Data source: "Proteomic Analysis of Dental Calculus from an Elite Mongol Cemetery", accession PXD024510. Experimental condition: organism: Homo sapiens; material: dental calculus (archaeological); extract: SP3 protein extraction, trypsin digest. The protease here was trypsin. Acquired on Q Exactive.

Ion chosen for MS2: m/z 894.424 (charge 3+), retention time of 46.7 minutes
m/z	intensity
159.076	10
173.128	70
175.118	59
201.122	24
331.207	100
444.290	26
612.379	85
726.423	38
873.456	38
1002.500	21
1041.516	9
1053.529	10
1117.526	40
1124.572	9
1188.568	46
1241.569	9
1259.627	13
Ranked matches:
#1 SLDAGSDKPVAFASM[Oxidation]ADEM[Oxidation]NPALGVR, good, 90%
Molecular formula: C112H181N31O41S2
Intensity explained: 89%
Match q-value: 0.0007
Measured neutral mass: 2680.250 Da
Matched peaks: internal-AS 159.076 | a2 173.128 | y1 175.118 | b2 201.122 | y3 331.207 | y4 444.290 | y6 612.379 | y7 726.423 | y8 873.456 | y9 1002.500 | b11 1041.516 | y10-CH4SO 1053.529 | y10 1117.526 | b13 1259.627